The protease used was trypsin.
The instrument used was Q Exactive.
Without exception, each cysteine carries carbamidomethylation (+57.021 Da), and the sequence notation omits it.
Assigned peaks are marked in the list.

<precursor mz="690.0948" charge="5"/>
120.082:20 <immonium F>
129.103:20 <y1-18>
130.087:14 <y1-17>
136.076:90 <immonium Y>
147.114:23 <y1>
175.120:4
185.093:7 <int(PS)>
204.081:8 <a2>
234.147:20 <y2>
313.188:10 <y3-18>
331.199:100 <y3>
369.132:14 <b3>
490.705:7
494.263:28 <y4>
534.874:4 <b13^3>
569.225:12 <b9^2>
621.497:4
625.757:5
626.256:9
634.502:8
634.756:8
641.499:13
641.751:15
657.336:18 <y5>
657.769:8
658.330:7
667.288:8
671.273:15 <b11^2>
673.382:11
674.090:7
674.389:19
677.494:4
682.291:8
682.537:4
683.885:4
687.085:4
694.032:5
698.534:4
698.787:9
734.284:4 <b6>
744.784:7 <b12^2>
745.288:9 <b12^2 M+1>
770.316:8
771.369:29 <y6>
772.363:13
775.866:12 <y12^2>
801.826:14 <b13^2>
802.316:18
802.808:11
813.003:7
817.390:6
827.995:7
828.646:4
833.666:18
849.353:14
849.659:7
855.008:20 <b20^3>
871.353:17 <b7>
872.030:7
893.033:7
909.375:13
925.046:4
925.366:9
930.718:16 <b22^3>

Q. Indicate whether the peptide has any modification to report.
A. Yes - oxidation on M12 and oxidation on M15.

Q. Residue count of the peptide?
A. A total of 27 residues.

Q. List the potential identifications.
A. CAHHNNHHEGFM[Oxidation]NFM[Oxidation]HRDEEINYYPSK
Probability: 99%

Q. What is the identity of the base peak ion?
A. Assignment for m/z 331.199: y3, i.e. the last 3 residues (PSK), charge 1+.

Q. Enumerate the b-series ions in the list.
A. b3, b6, b7, b9, b11, b12, b13, b20 and b22.